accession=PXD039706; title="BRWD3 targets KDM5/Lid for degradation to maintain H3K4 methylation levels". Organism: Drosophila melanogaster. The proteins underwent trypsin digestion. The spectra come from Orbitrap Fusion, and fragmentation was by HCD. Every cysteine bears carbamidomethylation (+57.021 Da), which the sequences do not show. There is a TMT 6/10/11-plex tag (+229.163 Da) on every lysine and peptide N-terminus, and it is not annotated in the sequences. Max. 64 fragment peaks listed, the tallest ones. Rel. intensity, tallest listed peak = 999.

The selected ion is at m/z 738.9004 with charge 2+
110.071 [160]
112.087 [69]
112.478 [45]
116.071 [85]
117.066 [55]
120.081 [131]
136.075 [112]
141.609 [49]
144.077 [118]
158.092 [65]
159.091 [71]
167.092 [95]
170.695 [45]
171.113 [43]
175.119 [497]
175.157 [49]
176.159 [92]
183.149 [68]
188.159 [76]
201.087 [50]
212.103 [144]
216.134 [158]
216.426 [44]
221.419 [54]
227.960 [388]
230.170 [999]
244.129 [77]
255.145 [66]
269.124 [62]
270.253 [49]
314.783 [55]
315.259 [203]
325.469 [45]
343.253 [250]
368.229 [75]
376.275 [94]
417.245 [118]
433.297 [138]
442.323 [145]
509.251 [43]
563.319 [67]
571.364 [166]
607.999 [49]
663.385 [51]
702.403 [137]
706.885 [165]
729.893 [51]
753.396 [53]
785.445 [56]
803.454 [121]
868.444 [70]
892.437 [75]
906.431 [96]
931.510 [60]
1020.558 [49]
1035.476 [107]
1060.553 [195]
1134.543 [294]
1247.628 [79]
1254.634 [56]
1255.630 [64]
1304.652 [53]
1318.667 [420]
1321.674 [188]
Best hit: LVEMTQEIER 99%
Mods: only the fixed ones | Molecular formula: C60[13C]4H110N15[15N]O21S | Theoretical neutral mass: 1475.7857 Da | Explained intensity: 46% | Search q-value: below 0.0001 | Observed mass: 1475.786 Da | Order not fixed by the main ion series: I8-E9
Peak identities:
230.170 → whole tag
175.119 → y1
1134.543 → y9
343.253 → b1
315.259 → a1
1060.553 → b7
571.364 → b3
442.323 → b2
702.403 → b4
803.454 → b5
417.245 → y3
1035.476 → y8
906.431 → y7
112.087 → immonium R-NH3
158.092 → y1-NH3
931.510 → b6
785.445 → b5-H2O
729.893 → p-H2O 2+